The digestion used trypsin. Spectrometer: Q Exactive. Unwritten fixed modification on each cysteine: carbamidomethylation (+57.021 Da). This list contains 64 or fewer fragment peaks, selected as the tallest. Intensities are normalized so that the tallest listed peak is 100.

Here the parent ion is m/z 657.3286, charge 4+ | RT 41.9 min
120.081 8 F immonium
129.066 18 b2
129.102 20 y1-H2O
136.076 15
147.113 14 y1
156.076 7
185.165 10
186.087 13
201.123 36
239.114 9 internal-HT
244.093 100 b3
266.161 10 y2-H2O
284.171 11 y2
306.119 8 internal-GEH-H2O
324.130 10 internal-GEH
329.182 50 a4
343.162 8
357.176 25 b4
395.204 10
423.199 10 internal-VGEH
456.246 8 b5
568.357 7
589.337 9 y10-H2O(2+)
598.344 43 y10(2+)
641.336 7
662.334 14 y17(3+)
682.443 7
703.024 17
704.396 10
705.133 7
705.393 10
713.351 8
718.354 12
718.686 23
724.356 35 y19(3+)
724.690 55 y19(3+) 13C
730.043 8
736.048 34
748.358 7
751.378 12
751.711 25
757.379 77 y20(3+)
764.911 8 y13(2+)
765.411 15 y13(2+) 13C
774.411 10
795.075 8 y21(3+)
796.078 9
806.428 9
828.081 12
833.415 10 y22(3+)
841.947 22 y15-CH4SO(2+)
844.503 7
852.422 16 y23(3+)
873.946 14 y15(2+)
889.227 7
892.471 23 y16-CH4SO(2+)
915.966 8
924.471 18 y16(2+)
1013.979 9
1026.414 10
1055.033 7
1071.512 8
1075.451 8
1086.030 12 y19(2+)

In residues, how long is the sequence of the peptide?
Its length is 24 residues.

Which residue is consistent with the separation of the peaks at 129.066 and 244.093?
A difference of 115.027 is observed; it matches aspartate (D), residue mass 115.027.

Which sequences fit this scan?
AGDIVGEHTAM[Oxidation]FADIGERLEITHK
Probability correct: 0.99

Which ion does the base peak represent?
Identity of m/z 244.093: b3 - the first 3 residues (AGD), charge 1+.

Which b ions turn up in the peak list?
b2, b3, b4 and b5.

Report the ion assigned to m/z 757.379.
m/z 757.379, ion y20(3+), the last 20 residues (VGEHTAMFADIGERLEITHK), charge 3+.

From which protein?
4-hydroxy-tetrahydrodipicolinate reductase (dapB, P58209), residues 213 to 236.